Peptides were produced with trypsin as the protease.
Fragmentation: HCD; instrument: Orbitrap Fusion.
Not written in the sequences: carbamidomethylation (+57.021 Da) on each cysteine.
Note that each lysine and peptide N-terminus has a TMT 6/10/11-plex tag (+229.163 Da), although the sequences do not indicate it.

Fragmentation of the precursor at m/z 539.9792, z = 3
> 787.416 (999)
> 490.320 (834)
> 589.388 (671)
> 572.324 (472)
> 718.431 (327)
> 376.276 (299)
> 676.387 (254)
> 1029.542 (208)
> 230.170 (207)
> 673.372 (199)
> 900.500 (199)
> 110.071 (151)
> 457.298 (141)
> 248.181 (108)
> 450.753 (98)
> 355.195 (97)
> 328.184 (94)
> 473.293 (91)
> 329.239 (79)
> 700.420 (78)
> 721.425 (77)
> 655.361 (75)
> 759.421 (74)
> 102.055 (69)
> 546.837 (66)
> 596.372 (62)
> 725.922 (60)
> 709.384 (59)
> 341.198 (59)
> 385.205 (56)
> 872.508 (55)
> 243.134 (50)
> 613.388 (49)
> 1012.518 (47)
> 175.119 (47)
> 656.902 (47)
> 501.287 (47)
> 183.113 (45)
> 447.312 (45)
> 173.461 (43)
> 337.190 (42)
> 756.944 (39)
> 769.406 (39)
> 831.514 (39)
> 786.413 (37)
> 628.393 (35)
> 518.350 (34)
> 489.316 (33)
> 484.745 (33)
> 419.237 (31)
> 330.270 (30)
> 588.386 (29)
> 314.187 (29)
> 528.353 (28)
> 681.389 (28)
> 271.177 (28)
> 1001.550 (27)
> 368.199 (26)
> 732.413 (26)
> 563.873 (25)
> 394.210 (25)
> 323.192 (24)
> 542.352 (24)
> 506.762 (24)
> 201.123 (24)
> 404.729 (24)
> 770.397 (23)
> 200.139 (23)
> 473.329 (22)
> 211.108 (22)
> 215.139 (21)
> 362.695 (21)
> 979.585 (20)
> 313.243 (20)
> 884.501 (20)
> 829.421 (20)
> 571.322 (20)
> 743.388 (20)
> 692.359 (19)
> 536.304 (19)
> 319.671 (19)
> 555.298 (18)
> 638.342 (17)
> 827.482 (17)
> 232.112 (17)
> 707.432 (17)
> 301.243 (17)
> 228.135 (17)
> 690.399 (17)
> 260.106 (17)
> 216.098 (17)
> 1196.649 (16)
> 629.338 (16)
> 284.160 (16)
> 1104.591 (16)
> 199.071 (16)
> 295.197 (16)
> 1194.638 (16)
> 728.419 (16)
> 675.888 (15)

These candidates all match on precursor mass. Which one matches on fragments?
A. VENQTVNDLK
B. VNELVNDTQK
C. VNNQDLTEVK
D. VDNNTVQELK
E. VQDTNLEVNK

E, i.e. VQDTNLEVNK. Matched b and y fragment ions: 5 for A, 3 for B, 2 for C, 2 for D and 13 for E.

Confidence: confident
Assigned peaks: 376.276 y1+, 490.320 y2+, 589.388 y3+, 295.197 y3++, 718.431 y4+, 831.514 y5+, 329.239 b1+, 457.298 b2+, 572.324 b3+, 673.372 b4+, 787.416 b5+, 900.500 b6+, 1029.542 b7+, 473.293 y2-NH3+, 700.420 y4-H2O+, 555.298 b3-NH3+, 655.361 b4-H2O+, 769.406 b5-H2O+, 1012.518 b7-NH3+, 301.243 a1+, 759.421 a5+, 872.508 a6+, 1001.550 a7+, 200.139 internal NL-CO, 215.139 internal LE-CO, 216.098 internal TN, 228.135 internal NL, 243.134 internal LE, 102.055 immonium E, 230.170 cleaved tag